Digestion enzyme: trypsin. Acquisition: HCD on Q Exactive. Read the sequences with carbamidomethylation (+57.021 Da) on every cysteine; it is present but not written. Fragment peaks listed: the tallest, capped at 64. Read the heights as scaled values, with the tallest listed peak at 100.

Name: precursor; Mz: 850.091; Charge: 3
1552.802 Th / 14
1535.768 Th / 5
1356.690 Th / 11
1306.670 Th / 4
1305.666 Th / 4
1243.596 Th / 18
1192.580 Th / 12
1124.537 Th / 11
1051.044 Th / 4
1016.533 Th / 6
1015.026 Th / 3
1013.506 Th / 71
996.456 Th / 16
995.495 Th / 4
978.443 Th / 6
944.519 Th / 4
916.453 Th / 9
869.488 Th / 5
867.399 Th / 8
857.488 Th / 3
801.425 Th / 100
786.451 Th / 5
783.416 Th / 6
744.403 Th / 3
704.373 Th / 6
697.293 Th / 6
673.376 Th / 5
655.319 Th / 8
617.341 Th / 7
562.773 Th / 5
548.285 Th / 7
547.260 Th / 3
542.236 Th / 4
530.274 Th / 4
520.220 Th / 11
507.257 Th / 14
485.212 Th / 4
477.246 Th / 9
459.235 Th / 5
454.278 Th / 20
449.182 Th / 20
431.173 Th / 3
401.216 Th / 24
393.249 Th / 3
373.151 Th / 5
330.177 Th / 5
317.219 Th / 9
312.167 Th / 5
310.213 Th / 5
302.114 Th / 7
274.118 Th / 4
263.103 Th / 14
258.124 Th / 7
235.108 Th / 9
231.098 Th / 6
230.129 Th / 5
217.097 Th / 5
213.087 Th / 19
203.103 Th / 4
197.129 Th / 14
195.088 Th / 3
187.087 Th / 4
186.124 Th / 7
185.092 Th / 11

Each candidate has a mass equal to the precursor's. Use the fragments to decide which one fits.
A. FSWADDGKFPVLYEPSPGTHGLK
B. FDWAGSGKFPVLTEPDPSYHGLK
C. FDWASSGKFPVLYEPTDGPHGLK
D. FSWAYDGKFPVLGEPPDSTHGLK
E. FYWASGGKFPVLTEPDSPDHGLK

FDWAGSGKFPVLTEPDPSYHGLK, choice B.

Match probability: 99%
Fragment matches:
801.43: y7
1013.51: y9
401.22: y7^2
454.28: y4
449.18: b3
213.09: internal PD
1243.60: y11
996.46: b9
507.26: y9^2
263.10: b2
197.13: internal PV
1552.80: y14
1192.58: b11
185.09: internal PS
1124.54: y10-H2O
520.22: b4
1356.69: y12
235.11: a2
317.22: y3
916.45: y8
655.32: internal PSYHGL
186.12: internal GK
302.11: internal DW
617.34: y5
258.12: internal WA
783.42: y7-H2O
978.44: b9-H2O
231.10: internal TE
704.37: y6
697.29: internal PDPSYH
230.13: internal WA-CO
310.21: internal PVL
562.77: y10-H2O^2
373.15: internal DWA
330.18: internal GSGK
203.10: internal TE-CO
274.12: internal DW-CO
485.21: internal PSYH
1306.67: b12+i
995.50: y9-H2O
542.24: internal PSYHG
1305.67: b12
431.17: b3-H2O
1015.03: y19^2
195.09: internal HG
547.26: b10^2